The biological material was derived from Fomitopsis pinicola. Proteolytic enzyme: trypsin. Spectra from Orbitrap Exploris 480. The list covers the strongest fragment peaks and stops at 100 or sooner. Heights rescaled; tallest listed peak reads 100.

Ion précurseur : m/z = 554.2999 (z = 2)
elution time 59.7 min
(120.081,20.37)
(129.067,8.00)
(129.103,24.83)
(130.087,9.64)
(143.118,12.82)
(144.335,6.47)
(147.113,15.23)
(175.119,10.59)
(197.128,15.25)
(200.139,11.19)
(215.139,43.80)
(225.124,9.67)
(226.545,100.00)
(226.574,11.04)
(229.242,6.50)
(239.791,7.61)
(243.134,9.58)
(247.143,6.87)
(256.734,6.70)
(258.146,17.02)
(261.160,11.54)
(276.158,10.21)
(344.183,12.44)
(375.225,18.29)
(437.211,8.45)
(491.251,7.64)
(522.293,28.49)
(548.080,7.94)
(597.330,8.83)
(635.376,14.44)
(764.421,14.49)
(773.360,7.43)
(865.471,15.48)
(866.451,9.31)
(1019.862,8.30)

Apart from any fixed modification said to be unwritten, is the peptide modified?
Negative.

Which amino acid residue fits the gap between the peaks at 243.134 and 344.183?
The gap equals 101.049 and corresponds to threonine (T), which has a residue mass of 101.048.

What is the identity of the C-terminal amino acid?
Lysine (K).

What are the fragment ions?
| m/z | ion |
|---|---|
| 215.139 | a2 |
| 522.293 | y4 |
| 129.103 | y1-H2O |
| 120.081 | Imm-F |
| 375.225 | y3 |
| 258.146 | y2-H2O |
| 865.471 | y7 |
| 147.113 | y1 |
| 764.421 | y6 |
| 635.376 | y5 |
| 344.183 | b3 |
| 261.160 | internal IF |
| 276.158 | y2 |
| 225.124 | b2-H2O |
| 130.087 | y1-NH3 |
| 243.134 | b2 |
| 491.251 | internal TEIF |
| 247.143 | internal FV |

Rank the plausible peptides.
ELTEIFVEK, 99%

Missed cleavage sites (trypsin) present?
Zero missed sites.

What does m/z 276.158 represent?
For m/z 276.158, the assignment is y2: the last 2 residues (EK), charge 1+.

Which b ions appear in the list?
b2 and b3.